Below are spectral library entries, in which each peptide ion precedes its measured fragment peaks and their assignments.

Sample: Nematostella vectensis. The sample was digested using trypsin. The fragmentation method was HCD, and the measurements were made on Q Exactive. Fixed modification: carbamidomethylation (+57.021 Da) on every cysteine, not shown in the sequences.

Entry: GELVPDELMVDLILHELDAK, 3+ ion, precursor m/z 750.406
[
159.08;162 <a2>
159.09;17
169.13;20 <internal VP-CO>
183.15;60
185.09;53 <internal PD-CO>
185.17;136 <internal LV-CO>
187.07;571 <b2>
197.13;18 <internal VP>
200.14;34 <y2-H2O>
201.12;105 <y2-NH3>
203.07;21
211.14;70
213.09;158 <internal PD>
213.16;22 <internal LV>
215.14;47 <internal EL-CO>
218.15;246 <y2>
228.13;47
229.12;64 <internal DL>
233.15;63
241.12;18
243.13;47 <internal EL>
255.14;17
267.15;37
271.14;22
272.16;178 <a3>
282.15;16 <b3-H2O>
285.16;17
298.14;36
300.12;17
300.16;999 <b3>
300.19;24
316.15;86 <y3-NH3>
324.23;36
333.18;55 <y3>
342.13;317 <internal PDE>
342.17;17
354.21;16
356.16;20
358.16;57 <internal DEL>
371.23;156 <a4>
382.17;33
399.23;80 <b4>
401.24;16
427.22;49
446.27;50 <y4>
455.22;211 <internal PDEL>
467.27;17
485.29;17
495.25;47
508.28;18
510.26;101
512.28;46
526.29;88
543.33;20
575.31;79 <y5>
586.25;127 <internal PDELM>
608.31;20
609.31;40
617.66;35
618.00;67
627.33;17
639.38;18
640.37;43
685.32;74 <internal PDELMV>
705.36;20
706.36;38
712.36;115 <y6>
721.39;16
722.39;92
723.39;110
739.41;51
740.42;118
755.42;22 <y13^2+>
758.43;51
759.43;79
760.43;85
800.35;55
817.41;16
817.92;18
820.45;63
825.45;142 <y7>
878.47;32
913.43;21
916.98;33 <y16-H2O^2+>
925.98;306 <y16^2+>
934.52;21
938.53;96 <y8>
949.52;22
950.56;52
951.56;66
975.53;118 <y17^2+>
993.53;17
1026.53;19
1051.62;84 <y9>
1166.64;174 <y10>
1265.71;148 <y11>
1396.75;126 <y12>
1406.70;19
1509.83;21 <y13>
1633.81;55
]
Est. probability: 0.90

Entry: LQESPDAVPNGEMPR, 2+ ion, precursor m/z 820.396
[
129.10;247
131.12;206
136.08;36
175.12;41 <y1>
179.05;29
189.09;36
197.16;28
201.12;39
213.09;34 <internal PD>
214.12;31
214.16;32 <a2>
225.12;153 <b2-NH3>
226.08;27
226.12;23
228.13;37
231.10;37
233.15;29
242.15;588 <b2>
258.11;47 <internal QE>
272.17;63 <y2>
273.14;37
279.13;34
284.13;138 <internal PDA>
288.20;128
301.12;61 <internal NGE>
302.14;115
327.13;33 <internal QES-H2O>
328.19;124
345.14;52 <internal QES>
359.21;158
371.15;30 <internal SPDA>
371.19;168 <b3>
383.19;115 <internal PDAV>
385.17;61
386.21;51
403.21;43 <y3>
415.22;33
428.24;61
441.20;29 <b4-NH3>
441.27;53
448.22;53
458.23;108 <b4>
459.17;33
459.23;49
466.19;44
470.23;37
474.24;190
483.22;48
494.23;28
500.20;40
501.28;32
525.26;50
543.28;54
559.33;55
569.31;46
579.28;36
587.32;563
589.26;299
591.79;47 <y11^2+>
596.31;138
600.27;34
607.27;39
626.27;29 <internal PNGEMP>
643.29;33
644.29;38
672.42;57
700.41;372
719.06;29
767.39;31
800.37;999 <y7>
840.41;44 <b8>
899.44;148 <y8>
970.48;57 <y9>
1082.59;33
1182.56;534 <y11>
1269.59;237 <y12>
1380.66;31
1398.63;247 <y13>
1686.78;35
]
Est. probability: 0.99

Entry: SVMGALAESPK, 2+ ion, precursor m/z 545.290
[
84.05;183 <imm. E-H2O>
84.08;263 <imm. K-NH3>
86.09;21
86.10;782 <imm. L/I>
87.06;57
97.72;47
101.07;275
102.06;81 <imm. E>
104.05;422 <imm. M>
110.07;90
114.09;49
116.07;78
120.08;176
127.09;24
129.07;61
129.10;640 <y1-H2O>
130.05;95
130.07;24
130.09;62 <y1-NH3>
131.12;49
132.10;24
136.08;371
143.12;84
147.08;137
147.11;107 <y1>
155.08;52
157.10;24
159.09;53
159.11;801 <a2>
169.13;53
171.08;47
171.11;29
172.07;70
175.12;103
183.11;22
183.15;79
184.11;22
185.13;22
185.17;55
187.09;22
187.11;342 <b2>
187.14;22
189.07;28
193.10;22
197.13;84
199.18;24
201.12;99
207.11;26
209.09;57
211.14;23
213.09;57
213.12;999
213.16;87
215.14;93
219.08;26
226.12;133
226.16;22 <y2-H2O>
228.14;47
229.10;41
229.16;58
235.11;26
240.10;25
242.15;118 <internal GAL>
244.13;138
244.17;106 <y2>
250.12;21
258.15;50
260.11;79 <internal MGA>
260.14;48
272.18;29
283.14;29
288.14;78
301.12;77
301.15;33
317.13;21
331.20;134 <y3>
344.16;68
419.16;132
430.21;28
452.24;28 <y9^2+>
460.24;47 <y4>
479.25;26
501.34;26
502.34;61
531.28;126 <y5>
537.27;25
547.25;74
644.36;77 <y6>
649.16;23
660.33;60
715.40;47 <y7>
740.17;95
742.17;62
772.42;348 <y8>
806.37;51
813.43;44
846.44;128
847.43;21
903.46;301 <y9>
919.45;23
]
Est. probability: 0.99

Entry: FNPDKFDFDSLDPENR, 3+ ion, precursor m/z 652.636
[
136.08;114
141.10;33
143.12;51
147.11;46
157.13;44
159.09;123
166.09;30
171.11;37
172.08;29
173.13;67 <internal SL-CO>
175.09;50
175.12;65 <y1>
179.05;71
182.08;16
183.11;15 <internal SL-H2O>
185.09;32 <internal PD-CO>
185.13;46
185.17;110
187.07;30
187.11;26
187.14;63
199.11;32
199.18;70
201.12;92 <internal SL>
213.09;62 <internal PD>
213.16;53
215.14;73
217.10;298
218.15;16
226.12;37
227.18;47
228.07;43
229.12;43 <internal LD>
231.11;34
233.17;16
234.12;96 <a2>
244.09;16 <internal EN>
244.13;33 <internal DK>
244.17;27
245.09;201 <b2-NH3>
247.14;15
249.12;98
258.13;138 <y4^2+>
262.09;46
262.12;277 <b2>
272.17;29
277.12;37
279.14;38
284.16;34
289.16;142 <y2>
292.13;121
315.20;117
316.15;17 <internal DSL>
328.23;29
341.18;86 <internal PDK>
344.20;171
362.21;91
375.17;74
386.19;15
399.26;46
405.22;35
418.21;36 <y3>
429.23;15
447.30;37
466.24;30
475.29;37
488.26;75 <internal PDKF>
498.24;50 <y4-NH3>
515.26;999 <y4>
572.34;28
591.27;15
603.28;68 <internal PDKFD>
630.29;191 <y5>
703.38;32
741.85;30 <y12^2+>
743.37;39 <y6>
748.35;37
750.35;45 <internal PDKFDF>
774.42;29
787.94;15
794.45;128
830.41;103 <y7>
838.45;31
847.89;96 <y14^2+>
863.38;16
865.38;77
886.45;39
945.43;66 <y8>
952.41;52
976.47;28
999.53;26
1027.48;29
1065.49;15
1092.51;38 <y9>
1119.60;29
1162.51;26
1180.52;105
1185.60;15
1207.53;47 <y10>
1354.59;51 <y11>
]
Est. probability: 0.99